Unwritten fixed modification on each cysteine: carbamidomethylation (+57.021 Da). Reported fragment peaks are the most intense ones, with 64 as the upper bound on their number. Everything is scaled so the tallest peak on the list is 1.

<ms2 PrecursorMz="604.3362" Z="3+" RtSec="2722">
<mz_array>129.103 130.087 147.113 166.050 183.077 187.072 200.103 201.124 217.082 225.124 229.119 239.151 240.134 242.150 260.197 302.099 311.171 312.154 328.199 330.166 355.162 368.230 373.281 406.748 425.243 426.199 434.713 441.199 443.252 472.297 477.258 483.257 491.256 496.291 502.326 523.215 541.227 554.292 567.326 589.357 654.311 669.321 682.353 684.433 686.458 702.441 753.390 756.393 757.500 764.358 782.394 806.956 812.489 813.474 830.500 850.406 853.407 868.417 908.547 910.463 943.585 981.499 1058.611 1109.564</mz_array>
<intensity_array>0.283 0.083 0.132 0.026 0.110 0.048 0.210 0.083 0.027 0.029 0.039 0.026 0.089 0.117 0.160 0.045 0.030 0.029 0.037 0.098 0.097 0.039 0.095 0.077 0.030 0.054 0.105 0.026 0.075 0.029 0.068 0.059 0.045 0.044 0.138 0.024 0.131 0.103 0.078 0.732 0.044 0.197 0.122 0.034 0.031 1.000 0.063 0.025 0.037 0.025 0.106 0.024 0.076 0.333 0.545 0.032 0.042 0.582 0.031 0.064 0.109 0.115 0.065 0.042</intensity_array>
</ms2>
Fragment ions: 147.113 (y1+) | 260.197 (y2+) | 373.281 (y3+) | 502.326 (y4+) | 589.357 (y5+) | 702.441 (y6+) | 830.500 (y7+) | 943.585 (y8+) | 472.297 (y8++) | 1058.611 (y9+) | 200.103 (b2+) | 328.199 (b3+) | 496.291 (b5+) | 567.326 (b6+) | 682.353 (b7+) | 753.390 (b8+) | 868.417 (b9+) | 434.713 (b9++) | 981.499 (b10+) | 491.256 (b10++) | 1109.564 (b11+) | 129.103 (y1-H2O+) | 130.087 (y1-NH3+) | 684.433 (y6-H2O+) | 812.489 (y7-H2O+) | 813.474 (y7-NH3+) | 406.748 (y7-H2O++) | 183.077 (b2-NH3+) | 311.171 (b3-NH3+) | 240.134 (b5-NH3++) | 850.406 (b9-H2O+) | 426.199 (b9-NH3++) | 187.072 (AD internal) | 201.124 (LS internal) | 217.082 (SE internal) | 229.119 (DL internal) | 242.150 (LQ internal) | 302.099 (DAD internal) | 312.154 (LSE-H2O internal) | 330.166 (LSE internal) | 355.162 (PAAD internal) | 368.230 (KPAA internal) | 443.252 (LSEI internal) | 541.227 (PAADAD internal)
Call: AQKPAADADLQLSEILK
Chance of being right: 99%
Modified residues: none
Molecular formula: C79H135N21O27
Calculated monoisotopic mass: 1809.9836 Da
Intensity explained: 86%
Observed mass: 1809.987 Da
Residues the ladder does not order: A1-Q2, P4-A5

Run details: Organism of origin: Homo sapiens. The peptide ions were fragmented by HCD.